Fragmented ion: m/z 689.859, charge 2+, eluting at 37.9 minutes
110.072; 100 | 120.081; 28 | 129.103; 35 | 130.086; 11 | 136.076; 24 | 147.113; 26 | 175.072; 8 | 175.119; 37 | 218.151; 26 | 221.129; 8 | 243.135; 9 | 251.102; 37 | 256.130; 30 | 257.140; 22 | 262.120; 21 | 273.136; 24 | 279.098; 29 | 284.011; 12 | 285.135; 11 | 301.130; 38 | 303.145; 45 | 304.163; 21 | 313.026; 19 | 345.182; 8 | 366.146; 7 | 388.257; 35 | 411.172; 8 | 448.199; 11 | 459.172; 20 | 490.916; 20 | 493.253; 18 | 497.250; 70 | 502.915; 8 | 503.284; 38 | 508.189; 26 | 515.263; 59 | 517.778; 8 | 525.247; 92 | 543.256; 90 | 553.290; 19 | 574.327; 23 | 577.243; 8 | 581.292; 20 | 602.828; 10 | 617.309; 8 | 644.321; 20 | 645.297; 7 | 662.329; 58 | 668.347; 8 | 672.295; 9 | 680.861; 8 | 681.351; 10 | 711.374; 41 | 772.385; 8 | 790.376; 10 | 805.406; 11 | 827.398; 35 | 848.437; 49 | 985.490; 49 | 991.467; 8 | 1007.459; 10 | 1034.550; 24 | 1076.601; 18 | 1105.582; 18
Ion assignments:
147.113 → y1+
218.151 → y2+
388.257 → y4+
503.284 → y5+
574.327 → y6+
711.374 → y7+
848.437 → y8+
1034.550 → y10+
517.778 → y10++
1105.582 → y11+
553.290 → y11++
602.828 → y12++
175.072 → b2+
345.182 → b4+
668.347 → b7+
805.406 → b8+
991.467 → b10+
581.292 → b12++
129.103 → y1-H2O+
130.086 → y1-NH3+
256.130 → b3-H2O+
680.861 → p-H2O++
681.351 → p-NH3++
110.072 → Imm-H
Sequence: SSVASVHHAN(+0.98)GLAK - 99%
Elemental formula: C58H95N19O20; Theoretical neutral mass: 1377.7001 Da; Matched intensity: 35%; Protein match: Cullin-4B (CUL4B, Q13620); Taxon: Homo sapiens; Neutral mass: 1377.703 Da

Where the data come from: Species of origin: Homo sapiens. The spectra were recorded with HCD fragmentation.